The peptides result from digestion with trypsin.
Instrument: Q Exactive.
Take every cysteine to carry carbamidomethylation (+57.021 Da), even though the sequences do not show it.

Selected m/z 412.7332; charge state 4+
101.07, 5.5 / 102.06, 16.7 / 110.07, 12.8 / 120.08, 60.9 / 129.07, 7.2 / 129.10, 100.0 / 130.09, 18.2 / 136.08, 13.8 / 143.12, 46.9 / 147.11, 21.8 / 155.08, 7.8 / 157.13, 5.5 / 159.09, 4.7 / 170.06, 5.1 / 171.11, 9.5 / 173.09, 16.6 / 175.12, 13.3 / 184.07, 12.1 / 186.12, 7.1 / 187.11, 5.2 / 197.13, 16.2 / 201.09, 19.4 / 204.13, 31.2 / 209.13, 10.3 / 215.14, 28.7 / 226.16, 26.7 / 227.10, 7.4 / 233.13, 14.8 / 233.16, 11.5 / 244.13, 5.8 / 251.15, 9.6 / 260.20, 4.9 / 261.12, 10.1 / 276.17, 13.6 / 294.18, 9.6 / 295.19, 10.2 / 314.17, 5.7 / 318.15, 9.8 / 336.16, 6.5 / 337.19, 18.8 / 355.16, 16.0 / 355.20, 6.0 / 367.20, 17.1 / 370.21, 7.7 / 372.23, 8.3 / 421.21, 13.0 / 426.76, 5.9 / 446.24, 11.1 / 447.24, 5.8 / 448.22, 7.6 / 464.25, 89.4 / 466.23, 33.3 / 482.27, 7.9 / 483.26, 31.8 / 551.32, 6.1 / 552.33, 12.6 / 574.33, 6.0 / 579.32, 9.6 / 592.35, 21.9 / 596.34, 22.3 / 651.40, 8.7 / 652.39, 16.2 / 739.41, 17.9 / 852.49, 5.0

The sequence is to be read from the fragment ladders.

The 4+ precursor ion, m/z 412.7332, has neutral mass 1646.904 Da.

The y ions, taken from the C-terminus, build up from water plus a proton (19.018):
y1 147.11: +128.09 = K
y2 204.13: +57.02 = G
y3 367.20: +163.07 = Y
y4 464.25: +97.05 = P
y5 592.35: +128.10 = K
y6 739.41: +147.06 = F
y7 852.49: +113.08 = L/I
Between the last y ion and the whole peptide (MH+): 795.42 = a stretch of undetermined residues

Here is the b series, read from the N-terminus and starting from a proton (1.007):
b2 226.16: +225.15 = possibly K + P (order not shown)
b3 355.20: +129.04 = E
b4 483.26: +128.06 = Q
b5 596.34: +113.08 = L/I

Across the two ladders, b 596.34 to the complement of y 852.49: 200.09 = possibly A + E (order not shown)

The steps fix {225.15}EQL{200.09}LFKPYGK, where a mass stands for residues that they leave open. L is written for L/I.

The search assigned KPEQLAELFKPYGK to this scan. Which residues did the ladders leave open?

Gap 225.15 -> KP (225.148)
Gap 200.09 -> AE (200.080)
Its calculated mass is 1646.903 Da, and the precursor gives 1646.904.

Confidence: 99%
Fragment assignments: 129.10: y1-H2O | 464.25: y4 | 120.08: imm. F | 466.23: b4-NH3 | 483.26: b4 | 204.13: y2 | 226.16: b2 | 596.34: b5 | 592.35: y5 | 147.11: y1 | 201.09: int. AE | 337.19: b3-H2O | 130.09: y1-NH3 | 739.41: y6 | 367.20: y3 | 102.06: imm. E | 173.09: int. AE-CO | 355.16: int. PEQ | 233.13: b4-H2O²⁺ | 136.08: imm. Y | 276.17: int. FK | 446.24: y4-H2O | 209.13: b2-NH3 | 261.12: int. PY | 318.15: int. PYG | 579.32: b5-NH3 | 482.27: b12³⁺ | 370.21: y6²⁺ | 227.10: int. PE | 186.12: y2-H2O | 574.33: y10-H2O²⁺ | 355.20: b3 | 426.76: y7²⁺ | 314.17: int. LAE | 101.07: imm. Q | 187.11: y2-NH3 | 852.49: y7